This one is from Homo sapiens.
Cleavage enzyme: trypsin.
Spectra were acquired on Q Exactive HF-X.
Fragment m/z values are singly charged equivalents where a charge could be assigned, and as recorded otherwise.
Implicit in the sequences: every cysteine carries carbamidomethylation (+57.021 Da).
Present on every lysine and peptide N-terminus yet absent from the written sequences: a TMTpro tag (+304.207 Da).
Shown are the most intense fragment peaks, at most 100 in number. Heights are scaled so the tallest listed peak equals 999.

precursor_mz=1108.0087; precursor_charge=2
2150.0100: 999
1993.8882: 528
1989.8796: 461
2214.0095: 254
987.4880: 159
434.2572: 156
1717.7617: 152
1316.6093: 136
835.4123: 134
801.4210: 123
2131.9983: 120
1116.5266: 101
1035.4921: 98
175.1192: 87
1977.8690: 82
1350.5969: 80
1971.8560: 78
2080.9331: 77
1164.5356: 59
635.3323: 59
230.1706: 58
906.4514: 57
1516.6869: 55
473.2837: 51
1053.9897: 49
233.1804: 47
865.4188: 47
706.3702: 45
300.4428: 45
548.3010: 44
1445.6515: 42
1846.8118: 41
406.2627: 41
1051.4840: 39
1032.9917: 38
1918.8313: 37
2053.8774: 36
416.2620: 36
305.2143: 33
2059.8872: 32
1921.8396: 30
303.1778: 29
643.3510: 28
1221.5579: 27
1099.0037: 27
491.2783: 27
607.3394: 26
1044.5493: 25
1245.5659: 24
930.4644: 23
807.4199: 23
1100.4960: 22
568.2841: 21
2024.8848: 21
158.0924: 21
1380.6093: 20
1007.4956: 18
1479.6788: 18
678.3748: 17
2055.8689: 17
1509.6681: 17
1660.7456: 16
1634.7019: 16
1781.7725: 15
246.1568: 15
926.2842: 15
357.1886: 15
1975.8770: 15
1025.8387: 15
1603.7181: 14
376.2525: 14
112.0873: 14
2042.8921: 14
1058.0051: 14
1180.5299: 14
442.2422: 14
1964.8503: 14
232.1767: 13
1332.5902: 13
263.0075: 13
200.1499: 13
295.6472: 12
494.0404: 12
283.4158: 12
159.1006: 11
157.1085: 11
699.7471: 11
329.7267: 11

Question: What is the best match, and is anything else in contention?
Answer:
#1 EGGSAEAEEGEGTGSM[Oxidation]LGAR, near certain

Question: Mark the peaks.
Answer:
112.0873,imm(R-NH3)
157.1085,y1-H2O
158.0924,y1-NH3
175.1192,y1
246.1568,y2
303.1778,y3
305.2143,whole tag
406.2627,a1
416.2620,y4
434.2572,b1
491.2783,b2
548.3010,b3
607.3394,a4
635.3323,b4
643.3510,y7-CH4SO
678.3748,a5
706.3702,b5
801.4210,y9-CH4SO
807.4199,a6
835.4123,b6
865.4188,y9
906.4514,b7
930.4644,y10-CH4SO
987.4880,y11-CH4SO
1007.4956,a8
1035.4921,b8
1051.4840,y11
1099.0037,prec-H2O^2+
1116.5266,y12-CH4SO
1164.5356,b9
1180.5299,y12
1221.5579,b10
1245.5659,y13-CH4SO
1316.6093,y14-CH4SO
1332.5902,b11-H2O
1350.5969,b11
1380.6093,y14
1445.6515,y15-CH4SO
1516.6869,y16-CH4SO
1603.7181,y17-CH4SO
1634.7019,b15-H2O
1660.7456,y18-CH4SO
1717.7617,y19-CH4SO
1781.7725,y19

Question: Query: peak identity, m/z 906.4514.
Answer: m/z 906.4514 corresponds to b7, i.e. the first 7 residues (EGGSAEA), charge 1+.